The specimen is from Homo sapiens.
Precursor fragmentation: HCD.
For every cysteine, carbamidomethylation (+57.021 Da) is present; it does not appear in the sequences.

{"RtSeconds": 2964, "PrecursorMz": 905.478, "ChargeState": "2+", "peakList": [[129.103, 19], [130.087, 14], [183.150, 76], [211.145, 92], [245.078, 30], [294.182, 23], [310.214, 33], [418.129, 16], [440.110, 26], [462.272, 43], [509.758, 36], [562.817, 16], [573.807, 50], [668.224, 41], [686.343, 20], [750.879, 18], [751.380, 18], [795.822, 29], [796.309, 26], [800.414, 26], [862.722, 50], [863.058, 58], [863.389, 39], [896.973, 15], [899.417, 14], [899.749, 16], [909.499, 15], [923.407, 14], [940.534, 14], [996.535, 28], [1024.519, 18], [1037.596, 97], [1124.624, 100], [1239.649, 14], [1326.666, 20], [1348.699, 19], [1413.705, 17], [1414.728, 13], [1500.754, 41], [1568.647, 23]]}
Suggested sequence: PLVSSSDSPPRPQPAFK, confident, 99%
PTMs: none | Formula: C81H128N22O25 | Cleavages seen: 10 of 16 | Measured neutral mass: 1808.941 Da
Assignments:
294.182 → y2
462.272 → y4
940.534 → y8
1037.596 → y9
1124.624 → y10
562.817 → y10^2
1239.649 → y11
1326.666 → y12
1413.705 → y13
1500.754 → y14
750.879 → y14^2
800.414 → y15^2
211.145 → b2
310.214 → b3
686.343 → b7
1348.699 → b13
129.103 → y1-H2O
130.087 → y1-NH3
183.150 → a2
896.973 → precursor-NH3^2
751.380 → y14^2 iso1